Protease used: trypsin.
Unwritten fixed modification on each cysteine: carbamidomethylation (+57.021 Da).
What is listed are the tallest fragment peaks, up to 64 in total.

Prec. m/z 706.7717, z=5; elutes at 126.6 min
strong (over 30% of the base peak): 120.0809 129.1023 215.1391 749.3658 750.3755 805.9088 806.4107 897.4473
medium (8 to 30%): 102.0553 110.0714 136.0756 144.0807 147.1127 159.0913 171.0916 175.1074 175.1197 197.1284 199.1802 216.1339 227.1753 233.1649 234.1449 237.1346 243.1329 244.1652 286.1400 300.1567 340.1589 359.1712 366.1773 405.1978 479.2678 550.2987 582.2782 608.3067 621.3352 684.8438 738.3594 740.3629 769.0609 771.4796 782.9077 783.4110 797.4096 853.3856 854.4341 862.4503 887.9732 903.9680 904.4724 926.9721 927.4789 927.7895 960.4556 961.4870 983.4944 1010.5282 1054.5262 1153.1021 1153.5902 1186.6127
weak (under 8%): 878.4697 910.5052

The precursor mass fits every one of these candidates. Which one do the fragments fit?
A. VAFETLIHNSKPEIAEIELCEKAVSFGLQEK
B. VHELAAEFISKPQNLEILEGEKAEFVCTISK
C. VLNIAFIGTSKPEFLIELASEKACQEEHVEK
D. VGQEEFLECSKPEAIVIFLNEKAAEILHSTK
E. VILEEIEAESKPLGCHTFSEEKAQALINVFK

Which one? B, VHELAAEFISKPQNLEILEGEKAEFVCTISK. Number of matched b and y ions: 1 for A, 26 for B, 2 for C, 2 for D and 4 for E.

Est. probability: 0.99
Assignments:
y1	147.1127
y2	234.1449
y5	608.3067
y7	854.4341
y8	983.4944
y9	1054.5262
y12++	684.8438
y13++	749.3658
y14++	805.9088
y15++	862.4503
y16++	926.9721
y20++	1153.1021
y20+++	769.0609
y23+++	878.4697
y24+++	927.4789
b2	237.1346
b3	366.1773
b4	479.2678
b5	550.2987
b6	621.3352
b7	750.3755
b8	897.4473
b9	1010.5282
b14++	782.9077
b16++	903.9680
b21+++	783.4110
y1-H2O	129.1023
y2-H2O	216.1339
y13-H2O++	740.3629
int TI-H2O	197.1284
int IL-CO	199.1802
int TI	215.1391
int IL	227.1753
int EL	243.1329
int LEG	300.1567
int PQN	340.1589
immonium E	102.0553
immonium H	110.0714
immonium F	120.0809
y14++ isotope	806.4107
b16++ isotope	904.4724